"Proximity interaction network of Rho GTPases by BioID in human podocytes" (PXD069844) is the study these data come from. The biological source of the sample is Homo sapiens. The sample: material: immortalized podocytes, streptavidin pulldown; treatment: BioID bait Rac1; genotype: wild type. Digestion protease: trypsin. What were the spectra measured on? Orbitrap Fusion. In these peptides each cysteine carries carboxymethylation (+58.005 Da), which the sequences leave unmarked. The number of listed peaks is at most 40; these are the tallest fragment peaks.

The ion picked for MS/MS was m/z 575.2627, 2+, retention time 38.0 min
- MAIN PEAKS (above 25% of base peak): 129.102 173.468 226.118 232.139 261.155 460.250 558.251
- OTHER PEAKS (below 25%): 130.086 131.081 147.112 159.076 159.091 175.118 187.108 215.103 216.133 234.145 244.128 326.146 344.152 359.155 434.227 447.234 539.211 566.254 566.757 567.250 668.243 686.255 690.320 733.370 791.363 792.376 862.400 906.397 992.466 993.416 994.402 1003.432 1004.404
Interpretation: [+27.9949]-KSDTNEWNK, 75%; alternatively K[+27.9949]SDTNEWNK, 10%
Positional isomers that this scan does not fully resolve.
Protein: Ankycorbin (RAI14, Q9P0K7); Species: Homo sapiens
Peak assignments, assuming the first:
mz,ion
129.102,a1
130.086,y1-NH3
147.112,y1
159.091,immonium W
216.133,a2
226.118,b2-H2O
244.128,b2
261.155,y2
359.155,b3
447.234,y3
566.254,precursor-H2O 2+
566.757,precursor-H2O 2+ 13C
686.255,b6-NH3
690.320,y5
791.363,y6
906.397,y7
993.416,y8